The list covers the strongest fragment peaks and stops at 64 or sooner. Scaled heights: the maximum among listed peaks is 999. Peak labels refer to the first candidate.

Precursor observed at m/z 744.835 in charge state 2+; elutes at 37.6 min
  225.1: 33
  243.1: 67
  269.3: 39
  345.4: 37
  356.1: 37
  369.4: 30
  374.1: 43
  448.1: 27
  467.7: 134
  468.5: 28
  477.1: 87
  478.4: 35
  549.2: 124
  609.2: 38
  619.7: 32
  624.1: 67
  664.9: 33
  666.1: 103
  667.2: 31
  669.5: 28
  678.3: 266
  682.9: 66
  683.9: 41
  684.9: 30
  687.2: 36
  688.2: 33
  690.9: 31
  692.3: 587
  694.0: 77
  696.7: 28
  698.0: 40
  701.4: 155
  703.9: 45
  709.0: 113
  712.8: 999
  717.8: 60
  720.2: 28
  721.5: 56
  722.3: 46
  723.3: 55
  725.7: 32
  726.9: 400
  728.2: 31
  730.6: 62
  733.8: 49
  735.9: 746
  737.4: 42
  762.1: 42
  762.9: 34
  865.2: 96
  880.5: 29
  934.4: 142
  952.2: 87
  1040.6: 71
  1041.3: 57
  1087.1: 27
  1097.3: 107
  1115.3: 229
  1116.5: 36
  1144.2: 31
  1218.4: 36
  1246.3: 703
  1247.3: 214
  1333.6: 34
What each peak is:
y(2)-H2O 225.1
y(2) 243.1
y(3)-H2O 356.1
y(3) 374.1
b(3) 609.2
y(5) 624.1
b(4) 666.1
b(4) iso1 667.2
b(10)^2 692.3
precursor-H2O^2 735.9
b(6) 865.2
b(7)-H2O 934.4
b(7) 952.2
b(8)-H2O 1097.3
b(8) 1115.3
y(10) 1144.2
a(9) 1218.4
b(9) 1246.3
b(9) iso1 1247.3
Top candidate: (+229.16)-DYTGAQSYMHS (confidence 99%)
Elemental formula: C61[13C]4H94N15[15N]O22S; Theoretical neutral mass: 1487.6554 Da; Backbone bonds with an ion: 8 of 10; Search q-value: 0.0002; Taxon: Homo sapiens; Observed mass: 1487.655 Da; Order taken from the database: Y2-T3, A5-Q6

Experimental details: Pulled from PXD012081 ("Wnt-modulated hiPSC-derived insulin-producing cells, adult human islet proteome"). Origin (species): Homo sapiens. Experimental condition: run type: fraction series; material: hiPSC-derived pancreatic endocrine cells and adult pancreatic islets (mixed in TMT pool); extract: basic pH reversed-phase peptide fraction. The digest was prepared with trypsin. Fragment spectra were generated by CID and measured on Orbitrap Fusion. Expect fragment mass errors of up to 0.5 m/z.